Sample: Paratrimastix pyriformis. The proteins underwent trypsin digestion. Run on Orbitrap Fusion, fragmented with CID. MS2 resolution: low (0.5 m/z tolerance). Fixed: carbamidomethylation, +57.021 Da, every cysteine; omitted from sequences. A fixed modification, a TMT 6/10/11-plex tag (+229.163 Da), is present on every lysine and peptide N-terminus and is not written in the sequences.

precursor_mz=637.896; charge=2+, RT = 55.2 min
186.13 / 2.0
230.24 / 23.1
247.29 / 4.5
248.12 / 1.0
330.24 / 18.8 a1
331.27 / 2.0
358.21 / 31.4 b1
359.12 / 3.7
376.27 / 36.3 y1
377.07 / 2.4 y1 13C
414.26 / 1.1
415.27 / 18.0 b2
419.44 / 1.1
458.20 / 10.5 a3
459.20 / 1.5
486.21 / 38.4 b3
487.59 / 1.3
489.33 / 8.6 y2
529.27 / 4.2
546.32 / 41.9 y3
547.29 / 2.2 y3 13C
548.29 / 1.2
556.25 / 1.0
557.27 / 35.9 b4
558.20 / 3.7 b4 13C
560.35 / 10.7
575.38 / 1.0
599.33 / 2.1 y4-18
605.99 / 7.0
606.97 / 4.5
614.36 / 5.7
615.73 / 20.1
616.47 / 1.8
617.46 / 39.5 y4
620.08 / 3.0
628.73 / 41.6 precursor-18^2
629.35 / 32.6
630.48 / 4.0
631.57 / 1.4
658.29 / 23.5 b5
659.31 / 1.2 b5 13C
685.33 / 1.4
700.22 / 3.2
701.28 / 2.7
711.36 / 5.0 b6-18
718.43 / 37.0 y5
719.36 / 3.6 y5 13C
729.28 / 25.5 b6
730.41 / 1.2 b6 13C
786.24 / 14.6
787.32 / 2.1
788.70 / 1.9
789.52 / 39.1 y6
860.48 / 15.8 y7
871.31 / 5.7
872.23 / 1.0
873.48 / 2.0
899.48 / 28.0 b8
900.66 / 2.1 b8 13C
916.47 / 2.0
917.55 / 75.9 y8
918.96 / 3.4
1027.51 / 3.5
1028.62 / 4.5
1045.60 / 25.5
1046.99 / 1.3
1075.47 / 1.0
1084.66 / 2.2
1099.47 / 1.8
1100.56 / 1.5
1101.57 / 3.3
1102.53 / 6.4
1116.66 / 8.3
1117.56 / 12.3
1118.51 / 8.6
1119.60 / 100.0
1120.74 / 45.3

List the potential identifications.
QGAATAGLK, 99%

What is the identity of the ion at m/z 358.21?
mz=358.21; ion=b1; description=the first residue (Q), charge 1+

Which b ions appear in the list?
b1, b2, b3, b4, b5, b6 and b8.